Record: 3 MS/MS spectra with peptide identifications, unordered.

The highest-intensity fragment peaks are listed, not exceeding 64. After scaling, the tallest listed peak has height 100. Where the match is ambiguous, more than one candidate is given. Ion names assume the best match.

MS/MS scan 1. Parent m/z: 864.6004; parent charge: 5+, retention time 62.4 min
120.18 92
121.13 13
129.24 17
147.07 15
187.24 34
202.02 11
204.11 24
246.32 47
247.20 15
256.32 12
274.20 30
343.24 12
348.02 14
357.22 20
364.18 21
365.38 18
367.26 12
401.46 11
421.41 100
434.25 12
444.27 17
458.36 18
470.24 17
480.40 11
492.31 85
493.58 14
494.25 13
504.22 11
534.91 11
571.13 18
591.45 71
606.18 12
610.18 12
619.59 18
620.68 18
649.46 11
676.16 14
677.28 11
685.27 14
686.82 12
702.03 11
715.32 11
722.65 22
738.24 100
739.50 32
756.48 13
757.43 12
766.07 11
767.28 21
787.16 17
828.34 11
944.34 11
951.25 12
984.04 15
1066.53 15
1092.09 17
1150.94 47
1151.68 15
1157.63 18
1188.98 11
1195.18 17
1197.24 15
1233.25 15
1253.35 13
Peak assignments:
147.07: y1
204.11: y2
364.18: y3
421.41: y4
492.31: y5
591.45: y6
738.24: y7
274.20: b2
756.48: b13^2+
129.24: y1-18
187.24: y2-17
343.24: b3-18
444.27: b4-18
246.32: a2
434.25: a4
120.18: imm. F
Best hit: C(cam)LSTPC(cam)HTSGHIC(cam)YFVSKPGSSEPSAVFTGDTLFVAGC(cam)GK (confidence 90%)
Chemical formula: C187H284N50O60S4; Calculated mass: 4317.9592 Da; Protein: Hydroxyacylglutathione hydrolase, mitochondrial (Hagh, Q99KB8); Residues: 153-192

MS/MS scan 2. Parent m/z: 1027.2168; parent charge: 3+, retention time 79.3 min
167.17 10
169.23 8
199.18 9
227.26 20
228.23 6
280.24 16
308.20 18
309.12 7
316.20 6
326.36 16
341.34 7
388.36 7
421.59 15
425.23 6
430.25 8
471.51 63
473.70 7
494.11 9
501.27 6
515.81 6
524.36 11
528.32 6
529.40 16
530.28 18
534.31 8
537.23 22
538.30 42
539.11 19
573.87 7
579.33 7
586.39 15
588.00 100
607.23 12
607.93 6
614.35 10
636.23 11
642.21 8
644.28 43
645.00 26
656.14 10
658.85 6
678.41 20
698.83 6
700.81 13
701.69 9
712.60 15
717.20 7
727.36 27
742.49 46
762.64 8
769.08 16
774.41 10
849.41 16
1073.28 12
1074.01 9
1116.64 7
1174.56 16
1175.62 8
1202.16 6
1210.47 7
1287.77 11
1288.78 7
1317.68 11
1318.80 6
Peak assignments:
471.51: y4
586.39: y5
774.41: y7
1317.68: y12
430.25: b4
501.27: b5
614.35: b6
1116.64: b11
656.14: b13^2+
712.60: b14^2+
769.08: b15^2+
1318.80: y12 M+1
Best hit: KLSTAIALTGC(cam)PPLLLLDEPTTGMDPQAR (confidence 98%)
Chemical formula: C134H227N35O43S2; Calculated mass: 3078.6093 Da; Protein: Retinal-specific phospholipid-transporting ATPase ABCA4 (Abca4, O35600); Residues: 2077-2105

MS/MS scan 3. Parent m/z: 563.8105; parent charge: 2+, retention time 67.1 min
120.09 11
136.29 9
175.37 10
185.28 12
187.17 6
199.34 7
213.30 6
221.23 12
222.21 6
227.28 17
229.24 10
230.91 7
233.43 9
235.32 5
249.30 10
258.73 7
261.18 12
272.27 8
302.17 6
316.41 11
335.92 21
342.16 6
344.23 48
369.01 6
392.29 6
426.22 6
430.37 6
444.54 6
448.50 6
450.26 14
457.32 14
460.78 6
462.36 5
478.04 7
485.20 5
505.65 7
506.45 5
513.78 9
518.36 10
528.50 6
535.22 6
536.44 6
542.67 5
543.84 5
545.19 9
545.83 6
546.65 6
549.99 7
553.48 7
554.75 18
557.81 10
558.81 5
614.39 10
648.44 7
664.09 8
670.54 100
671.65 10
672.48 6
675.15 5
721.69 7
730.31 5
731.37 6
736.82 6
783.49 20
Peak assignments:
175.37: y1
444.54: y4
670.54: y6
335.92: y6^2+
783.49: y7
344.23: b3
457.32: b4
213.30: b2-18
536.44: b5-18
316.41: a3
554.75: p-18^2+
671.65: y6 M+1
Best hit: DDILPELGVR (confidence 90%)
Chemical formula: C49H83N13O17; Calculated mass: 1125.6030 Da; Protein: Cysteine--tRNA ligase, cytoplasmic (Cars1, Q9ER72); Residues: 702-711

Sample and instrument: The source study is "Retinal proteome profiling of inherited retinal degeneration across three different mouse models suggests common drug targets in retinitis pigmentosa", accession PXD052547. The sample analysed here came from Mus musculus. The study profiles the retinal proteome of three inherited retinal degeneration mouse models (rd10, RhoP23H/WT and Rpe65 knockout) against age- and sex-matched wild-type mice to find shared disease pathways and drug targets in retinitis pigmentosa. Cohorts were raised at two institutions and measured in three facilities with data-dependent or data-independent acquisition. The runs here are P23H heterozygous retinas from one data-dependent acquisition cohort. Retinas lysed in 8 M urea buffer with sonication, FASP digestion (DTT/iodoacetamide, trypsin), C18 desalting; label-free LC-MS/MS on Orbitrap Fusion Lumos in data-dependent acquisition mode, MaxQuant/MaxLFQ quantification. Recorded for this sample: material: retina; genotype: RhoP23H/WT heterozygous; health: retinitis pigmentosa model (autosomal dominant). Proteins were digested with trypsin. The instrument was Orbitrap Fusion Lumos, and the fragmentation method was HCD. Fragment masses are of low resolution, good to about 0.5 m/z.